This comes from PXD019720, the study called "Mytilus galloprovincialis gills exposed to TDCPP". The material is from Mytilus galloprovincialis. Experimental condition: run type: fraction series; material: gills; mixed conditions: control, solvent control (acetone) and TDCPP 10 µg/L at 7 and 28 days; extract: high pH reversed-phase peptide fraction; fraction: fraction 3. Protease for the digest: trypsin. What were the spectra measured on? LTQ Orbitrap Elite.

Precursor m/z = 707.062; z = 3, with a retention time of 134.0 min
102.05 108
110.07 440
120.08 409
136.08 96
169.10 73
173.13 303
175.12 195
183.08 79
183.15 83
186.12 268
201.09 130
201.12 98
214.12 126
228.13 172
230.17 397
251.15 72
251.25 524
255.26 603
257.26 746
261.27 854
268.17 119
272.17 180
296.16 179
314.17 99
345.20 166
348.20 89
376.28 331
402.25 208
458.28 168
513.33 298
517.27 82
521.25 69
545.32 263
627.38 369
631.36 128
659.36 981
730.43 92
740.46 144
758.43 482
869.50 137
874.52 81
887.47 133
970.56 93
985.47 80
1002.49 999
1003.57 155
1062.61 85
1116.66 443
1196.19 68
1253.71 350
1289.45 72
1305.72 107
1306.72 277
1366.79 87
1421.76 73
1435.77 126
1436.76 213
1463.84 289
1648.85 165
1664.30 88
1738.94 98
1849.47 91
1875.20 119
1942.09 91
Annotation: 175.12 (y1 +R), 402.25 (y3 +IN), 517.27 (y4 +D), 874.52 (y5 +K[TMT6plex]), 1003.57 (y6 +E), 1116.66 (y7 +L), 1253.71 (y8 +H), 1366.79 (y9 +L), 1463.84 (y10 +P), 201.09 (b2 +[Acetyl]-AS), 314.17 (b3 +I), 183.08 (b2-H2O), 296.16 (b3-H2O), 102.05 (imm. E), 110.07 (imm. H), 230.17 (whole tag)
Call: [Acetyl]-ASINVEPLHLEK[TMT6plex]DINR
Chance of being right: 0.99
Elemental formula: C90[13C]4H156N25[15N]O29
Monoisotopic mass: 2118.1636 Da
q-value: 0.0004
Protein match: Protein lin-7 homolog (MGAL_10B090733, A0A8B6GKF6)
Protein positions: 2-17
Taxon: Mytilus galloprovincialis
Measured neutral mass: 2118.164 Da
Apparently also in the isolation window: [TMT6plex]-DISNVEDFTELNHK[TMT6plex]/3 at m/z 707.04, with 376.28 (y1), 458.28 (b2), 513.33 (y2), 545.32 (b3), 627.38 (y3), 659.36 (b4), 740.46 (y4), 758.43 (b5), 887.47 (b6), 970.56 (y6), 1002.49 (b7)